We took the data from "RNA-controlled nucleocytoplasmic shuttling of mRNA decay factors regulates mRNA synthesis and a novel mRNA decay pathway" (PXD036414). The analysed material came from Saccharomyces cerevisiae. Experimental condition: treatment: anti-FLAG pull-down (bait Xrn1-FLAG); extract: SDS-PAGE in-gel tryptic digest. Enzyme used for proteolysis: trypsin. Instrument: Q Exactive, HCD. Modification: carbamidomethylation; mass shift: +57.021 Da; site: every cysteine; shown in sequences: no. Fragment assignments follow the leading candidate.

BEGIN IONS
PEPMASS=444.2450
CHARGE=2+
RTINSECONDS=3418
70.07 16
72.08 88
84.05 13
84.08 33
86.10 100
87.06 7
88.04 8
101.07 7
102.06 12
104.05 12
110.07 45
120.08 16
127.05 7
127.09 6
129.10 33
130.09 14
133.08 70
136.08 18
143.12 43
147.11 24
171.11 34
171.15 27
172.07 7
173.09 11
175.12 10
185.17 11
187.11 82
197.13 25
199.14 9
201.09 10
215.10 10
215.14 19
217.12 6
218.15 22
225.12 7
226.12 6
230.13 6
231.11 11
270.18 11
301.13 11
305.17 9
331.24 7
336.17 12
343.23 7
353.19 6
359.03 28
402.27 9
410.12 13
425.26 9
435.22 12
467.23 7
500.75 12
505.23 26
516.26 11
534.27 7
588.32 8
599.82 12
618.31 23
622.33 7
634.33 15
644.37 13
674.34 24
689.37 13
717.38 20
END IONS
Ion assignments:
mz,ion
147.11,y1 +K
505.23,y5
618.31,y6 +L
717.38,y7 +V
171.11,b2 +AV
270.18,b3 +V
129.10,y1-H2O
130.09,y1-NH3
143.12,a2
72.08,imm V
84.05,imm E-H2O
84.08,imm K-NH3
86.10,imm L/I
88.04,imm D
102.06,imm E
Call: AVVLGGDEK, probability 98%
Modifications: none | Bonds covered: 4 of 8 | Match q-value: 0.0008 | Protein match: Ribosome biogenesis protein BMS1 (BMS1, Q08965) | Location: 1099-1107 | Measured neutral mass: 886.475 Da | Stretches of unproven order: A1-V2, G5-E8